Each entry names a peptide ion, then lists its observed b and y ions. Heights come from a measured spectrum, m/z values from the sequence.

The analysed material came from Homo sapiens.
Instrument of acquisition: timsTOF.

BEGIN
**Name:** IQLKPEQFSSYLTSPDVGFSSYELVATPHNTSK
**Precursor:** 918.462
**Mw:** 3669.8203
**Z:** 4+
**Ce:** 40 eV
mz;intensity;annotation
242.1499;9999;b2
355.2340;7592;b3
483.3289;3283;b4
492.7793;5473;b8^2+
536.2953;5107;b9^2+
579.8113;4306;b10^2+
580.3817;1970;b5
598.8171;4890;y11^2+
661.3430;1752;b11^2+
683.3471;4599;y6
717.8850;1460;b12^2+
723.8648;8832;y13^2+
768.4089;6933;b13^2+
784.3948;4963;y7
837.4829;4306;b7
840.9150;3723;y15^2+
855.4319;7006;y8
869.4258;7953;y16^2+
918.9600;5253;y17^2+
954.5003;3213;y9
984.5513;5839;b8
1024.9999;3940;y19^2+
1067.5844;3357;y10
1068.5159;4233;y20^2+
1069.5438;4379;b19^2+
1119.0397;5839;y21^2+
1158.6154;2993;b10
1175.5817;3723;y22^2+
1196.6270;2627;y11
1434.7627;5400;b12
1446.7223;1752;y13
END

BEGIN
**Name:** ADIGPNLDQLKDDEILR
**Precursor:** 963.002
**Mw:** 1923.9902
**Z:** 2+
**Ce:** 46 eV
mz;intensity;annotation
401.2871;9101;y3
530.3297;8197;y4
568.2725;4099;b6
645.3566;6000;y5
681.3566;8900;b7
760.3835;3501;y6
796.3835;7997;b8
888.4785;5698;y7
924.4421;4299;b9
1001.5626;5000;y8
1037.5262;3999;b10
1129.6212;6098;y9
1244.6481;3000;y10
1280.6481;9999;b12
1357.7322;5200;y11
1395.6750;6298;b13
END

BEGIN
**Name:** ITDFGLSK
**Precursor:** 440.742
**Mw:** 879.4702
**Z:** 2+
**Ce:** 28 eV
mz;intensity;annotation
347.2289;4687;y3
404.2504;8437;y4
551.3188;7397;y5
666.3457;9999;y6
767.3934;8852;y7
END

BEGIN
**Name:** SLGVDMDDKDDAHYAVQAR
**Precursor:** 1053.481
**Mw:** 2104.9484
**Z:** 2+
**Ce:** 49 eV
mz;intensity;annotation
473.2831;9867;y4
707.3835;1316;y6
718.3076;9999;b7
844.4424;6840;y7
915.4796;7367;y8
1145.5334;8686;y10
1503.6823;8158;y13
END

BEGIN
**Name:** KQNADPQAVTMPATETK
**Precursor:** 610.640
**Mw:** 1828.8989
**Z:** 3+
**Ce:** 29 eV
mz;intensity;annotation
427.2118;7582;b8^2+
476.7460;7748;b9^2+
478.2508;3750;y4
527.2698;9999;b10^2+
549.2878;4751;y5
557.2678;7333;b5
646.3406;9750;y6
777.3811;2333;y7
782.3792;4917;b7
853.4163;9247;b8
878.4288;6747;y8
952.4847;3415;b9
977.4972;2333;y9
1048.5343;5248;y10
END